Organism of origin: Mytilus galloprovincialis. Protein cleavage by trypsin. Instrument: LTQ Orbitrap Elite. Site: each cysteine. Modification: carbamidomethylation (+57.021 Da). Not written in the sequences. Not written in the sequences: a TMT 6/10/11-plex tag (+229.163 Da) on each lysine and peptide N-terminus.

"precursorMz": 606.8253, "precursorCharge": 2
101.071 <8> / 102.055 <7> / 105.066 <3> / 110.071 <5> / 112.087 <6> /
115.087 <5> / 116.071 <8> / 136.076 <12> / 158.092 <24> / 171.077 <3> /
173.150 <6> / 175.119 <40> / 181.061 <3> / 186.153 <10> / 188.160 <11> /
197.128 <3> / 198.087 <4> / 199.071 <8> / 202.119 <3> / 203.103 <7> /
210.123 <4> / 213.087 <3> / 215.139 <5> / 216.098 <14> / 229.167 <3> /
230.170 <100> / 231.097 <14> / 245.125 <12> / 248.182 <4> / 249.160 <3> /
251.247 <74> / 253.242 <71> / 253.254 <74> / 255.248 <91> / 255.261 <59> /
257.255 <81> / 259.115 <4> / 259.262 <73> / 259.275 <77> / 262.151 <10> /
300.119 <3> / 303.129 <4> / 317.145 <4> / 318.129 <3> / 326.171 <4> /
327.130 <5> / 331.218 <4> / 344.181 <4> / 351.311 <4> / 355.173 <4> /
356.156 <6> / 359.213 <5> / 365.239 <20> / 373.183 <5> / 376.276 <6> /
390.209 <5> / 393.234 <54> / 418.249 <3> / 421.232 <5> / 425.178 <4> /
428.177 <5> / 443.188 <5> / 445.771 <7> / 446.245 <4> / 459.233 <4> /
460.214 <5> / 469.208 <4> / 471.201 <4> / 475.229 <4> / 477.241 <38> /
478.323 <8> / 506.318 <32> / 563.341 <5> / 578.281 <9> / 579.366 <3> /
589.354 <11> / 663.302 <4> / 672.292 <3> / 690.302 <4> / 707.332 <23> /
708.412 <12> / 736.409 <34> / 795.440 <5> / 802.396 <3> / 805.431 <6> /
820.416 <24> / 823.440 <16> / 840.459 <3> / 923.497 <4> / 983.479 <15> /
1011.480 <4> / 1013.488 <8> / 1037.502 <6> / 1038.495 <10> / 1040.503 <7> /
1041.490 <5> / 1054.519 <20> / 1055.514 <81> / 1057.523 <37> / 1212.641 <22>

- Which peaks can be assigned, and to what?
  y(1) +R 175.119, y(2) +S 262.151, y(3) +Q 390.209, y(4) +S 477.241, y(6) +TE 707.332, y(7) +I 820.416, b(1) +Y 393.234, b(2) +I 506.318, b(4) +TE 736.409, b(5) +S 823.440, y(1)-NH3 158.092, y(2)-NH3 245.125, y(3)-NH3 373.183, y(4)-H2O 459.233, y(4)-NH3 460.214, y(6)-NH3 690.302, b(3)-H2O 589.354, b(5)-H2O 805.431, a(1) 365.239, a(2) 478.323, a(3) 579.366, a(4) 708.412, a(5) 795.440, parent 1212.641, internal-TES-H2O 300.119, internal-SQS 303.129, internal-TES 318.129, internal-ITE-H2O 326.171, internal-ITE 344.181, imm(Q) 101.071, imm(E) 102.055, imm(R-NH3) 112.087, imm(Y) 136.076, cleaved tag 230.170

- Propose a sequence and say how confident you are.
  {"YITESQSR": 0.99}

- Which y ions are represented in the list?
  y1, y2, y3, y4, y6 and y7.

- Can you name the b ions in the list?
  b1, b2, b4 and b5.